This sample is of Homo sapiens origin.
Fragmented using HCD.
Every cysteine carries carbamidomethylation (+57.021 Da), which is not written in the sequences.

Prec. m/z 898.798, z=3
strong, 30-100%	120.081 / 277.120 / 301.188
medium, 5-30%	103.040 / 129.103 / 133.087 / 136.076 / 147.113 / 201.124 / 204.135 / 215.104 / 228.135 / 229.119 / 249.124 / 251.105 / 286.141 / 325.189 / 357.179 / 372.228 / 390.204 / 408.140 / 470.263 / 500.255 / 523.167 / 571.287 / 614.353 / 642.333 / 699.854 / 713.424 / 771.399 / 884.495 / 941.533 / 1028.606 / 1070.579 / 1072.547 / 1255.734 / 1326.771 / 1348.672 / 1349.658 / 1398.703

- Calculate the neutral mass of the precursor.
  2693.372 Da [(m/z − 1.00728) × 3].

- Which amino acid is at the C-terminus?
  The residue is lysine (K).

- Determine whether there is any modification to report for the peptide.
  None to report.

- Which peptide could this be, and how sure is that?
  FEIPINGLSEFVDYEDLVELAPGK, probability 0.99

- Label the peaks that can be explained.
  120.081 = imm F, 129.103 = y1-18, 136.076 = imm Y, 147.113 = y1, 201.124 = internal-LS, 204.135 = y2, 215.104 = internal-VD, 228.135 = internal-IN, 229.119 = internal-DL, 249.124 = a2, 277.120 = b2, 301.188 = y3, 325.189 = internal-PIN, 372.228 = y4, 390.204 = b3, 408.140 = internal-DYE, 523.167 = internal-DYED, 614.353 = y6, 713.424 = y7, 884.495 = b8, 941.533 = y9, 1070.579 = y10, 1348.672 = y12

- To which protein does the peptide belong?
  Inter-alpha-trypsin inhibitor heavy chain H2 (ITIH2, P19823), residues 19 to 42.

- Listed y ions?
  y1, y2, y3, y4, y6, y7, y9, y10 and y12.